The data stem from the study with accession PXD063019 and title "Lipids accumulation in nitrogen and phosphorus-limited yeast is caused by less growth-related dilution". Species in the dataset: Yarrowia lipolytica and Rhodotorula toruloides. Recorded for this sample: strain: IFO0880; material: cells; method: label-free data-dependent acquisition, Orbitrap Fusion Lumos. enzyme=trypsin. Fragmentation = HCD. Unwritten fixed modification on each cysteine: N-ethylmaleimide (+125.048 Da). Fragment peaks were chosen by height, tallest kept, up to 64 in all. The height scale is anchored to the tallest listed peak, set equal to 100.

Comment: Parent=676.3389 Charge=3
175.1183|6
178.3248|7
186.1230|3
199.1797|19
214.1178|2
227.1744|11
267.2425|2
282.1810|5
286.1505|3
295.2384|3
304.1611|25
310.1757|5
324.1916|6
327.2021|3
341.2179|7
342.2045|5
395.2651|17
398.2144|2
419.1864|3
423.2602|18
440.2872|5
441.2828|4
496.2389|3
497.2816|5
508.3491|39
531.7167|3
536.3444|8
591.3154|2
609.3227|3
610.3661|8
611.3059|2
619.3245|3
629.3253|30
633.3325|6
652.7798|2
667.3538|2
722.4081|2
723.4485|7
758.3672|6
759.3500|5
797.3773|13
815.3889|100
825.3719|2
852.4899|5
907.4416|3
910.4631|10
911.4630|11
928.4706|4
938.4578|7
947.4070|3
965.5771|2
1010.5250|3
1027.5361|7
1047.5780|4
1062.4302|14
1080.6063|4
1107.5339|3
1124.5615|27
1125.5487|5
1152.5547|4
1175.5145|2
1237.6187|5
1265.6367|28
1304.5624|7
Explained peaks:
ion	m/z
y3 +NHK	398.2144
y4 +V	497.2816
y5 +I	610.3661
y6 +I	723.4485
y7 +E	852.4899
y8 +L	965.5771
y9 +D	1080.6063
b6	759.3500
b8 +GM	947.4070
b9 +D	1062.4302
b9 2+	531.7167
b10 +L	1175.5145
b11 +E	1304.5624
b11 2+	652.7798
b14 2+ +IIV	815.3889
internal IVN	327.2021
internal IIVN	440.2872
Best match: RIMENDGMDLEIIVNHK
Certainty: 99%
Modified residues: none | Calculated monoisotopic mass: 2025.9976 Da